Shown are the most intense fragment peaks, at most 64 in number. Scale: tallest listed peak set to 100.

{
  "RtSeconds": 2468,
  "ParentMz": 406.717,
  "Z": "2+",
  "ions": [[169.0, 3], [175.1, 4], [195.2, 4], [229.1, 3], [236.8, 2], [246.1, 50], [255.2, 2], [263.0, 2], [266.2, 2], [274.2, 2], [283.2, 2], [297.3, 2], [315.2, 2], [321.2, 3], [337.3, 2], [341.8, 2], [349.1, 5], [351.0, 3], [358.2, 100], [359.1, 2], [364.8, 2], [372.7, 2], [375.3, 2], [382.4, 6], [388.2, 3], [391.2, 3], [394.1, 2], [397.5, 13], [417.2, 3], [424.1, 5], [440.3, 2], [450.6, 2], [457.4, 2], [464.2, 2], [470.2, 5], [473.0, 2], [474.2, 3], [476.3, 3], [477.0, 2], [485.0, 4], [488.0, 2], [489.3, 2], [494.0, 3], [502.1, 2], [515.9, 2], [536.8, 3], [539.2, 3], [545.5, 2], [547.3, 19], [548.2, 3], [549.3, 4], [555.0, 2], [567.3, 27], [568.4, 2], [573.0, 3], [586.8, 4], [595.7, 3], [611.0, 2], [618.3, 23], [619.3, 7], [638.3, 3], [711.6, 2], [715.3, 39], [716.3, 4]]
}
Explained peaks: 175.1 (y1); 246.1 (y2); 476.3 (y4); 547.3 (y5); 618.3 (y6); 715.3 (y7); 195.2 (b2); 337.3 (b4); 567.3 (b6); 638.3 (b7); 229.1 (y2-NH3); 549.3 (b6-H2O); 358.2 (y7(2+) or y3-NH3); 397.5 (prec-H2O(2+)); 548.2 (y5 iso1); 568.4 (b6 iso1); 619.3 (y6 iso1); 716.3 (y7 iso1)
Candidate sequences:
#1 PPAATEAR [99%]
Calculated monoisotopic mass: 811.4188 Da | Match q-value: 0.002 | Precursor neutral mass: 811.419 Da | Order not shown by the fragments: T5-E6

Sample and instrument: The sample material stems from Canis lupus familiaris. Enzymatic digestion was performed using trypsin. MS used: LTQ Orbitrap Elite. Fragments were measured at unit resolution, so match them within 0.5 m/z.